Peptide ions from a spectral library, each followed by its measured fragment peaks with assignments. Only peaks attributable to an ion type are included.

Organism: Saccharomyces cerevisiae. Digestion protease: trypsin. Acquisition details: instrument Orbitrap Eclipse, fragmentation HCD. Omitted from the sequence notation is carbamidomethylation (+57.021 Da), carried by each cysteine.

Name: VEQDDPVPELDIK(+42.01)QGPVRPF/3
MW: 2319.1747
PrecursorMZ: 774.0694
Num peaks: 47
169.134 9 PV-CO internal
197.129 5 PV internal
199.108 7 PE-CO internal
201.124 11 a2
227.104 19 PE internal
229.119 10 b2
244.093 5 QD internal
263.140 25 y2
284.198 5 IK(+42.01) internal
299.173 10 K(+42.01)Q internal
308.185 6 y5^2
340.188 11 PEL internal
357.178 7 b3
359.121 17 QDD internal
399.225 5 DIK(+42.01) internal
410.252 6 GPVR internal
419.242 38 y3
455.215 47 PELD internal
472.205 6 b4
485.779 5 y8^2
488.164 6 EQDD internal
568.299 13 PELDI internal
569.221 8 b5-H2O
587.232 28 b5
615.363 37 y5
651.336 5 PVPELD internal
666.276 5 b6-H2O
672.385 100 y6
684.285 20 b6
738.405 12 PELDIK(+42.01) internal
755.358 5 a7
760.420 5 y13-H2O^2
760.916 5 y13-NH3^2
765.342 5 b7-H2O
769.424 20 y13^2
783.353 51 b7
783.421 15 y7-NH3
800.443 71 y7
970.549 58 y8
1009.451 8 b9
1083.633 14 y9
1122.532 4 b10
1198.661 20 y10
1237.563 7 b11
1311.746 10 y11
1350.649 5 b12
1537.845 17 y13
Probability correct: 99%

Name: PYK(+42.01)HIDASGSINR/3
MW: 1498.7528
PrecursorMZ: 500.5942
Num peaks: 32
136.076 23 immonium Y
175.120 37 y1
200.140 92 IN-CO internal
228.135 18 IN internal
229.119 7 ID internal
233.129 18 a2
272.136 11 y2-NH3
284.649 25 b4^2
289.163 11 y2
308.172 13 K(+42.01)H internal
334.177 9 YK(+42.01) internal
341.190 7 b5^2
366.178 9 HID internal
398.704 100 b6^2
402.247 14 y3
431.230 32 b3
434.223 11 b7^2
471.236 16 YK(+42.01)H internal
489.279 21 y4
535.274 17 y10^2
540.294 22 a4
546.301 63 y5
568.289 54 b4
620.327 14 y11^2
633.333 77 y6
701.859 14 y12^2
704.370 70 y7
796.399 8 b6
801.383 12 y8-H2O
819.397 93 y8
932.480 24 y9
1069.539 15 y10
Probability correct: 99%

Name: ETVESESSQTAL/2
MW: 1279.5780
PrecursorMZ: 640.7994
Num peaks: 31
132.102 73 y1
145.098 37 TA-CO internal
173.093 54 TA internal
199.072 15 ES-H2O internal
201.124 18 TV internal
203.103 29 a2
203.140 93 y2
213.088 75 b2-H2O
216.099 21 SQ internal
217.083 22 ES internal
229.119 44 VE internal
231.098 43 b2
299.136 32 SQT-H2O internal
303.131 14 SSQ internal
304.115 16 SES internal
304.188 21 y3
312.156 100 b3-H2O
317.147 12 SQT internal
330.167 29 b3
404.179 16 SSQT internal
441.199 64 b4-H2O
459.209 33 b4
528.231 42 b5-H2O
546.242 18 b5
657.273 38 b6-H2O
675.283 26 b6
744.305 35 b7-H2O
762.315 20 b7
831.341 23 b8-H2O
959.395 16 b9-H2O
1060.441 23 b10-H2O
Probability correct: 99%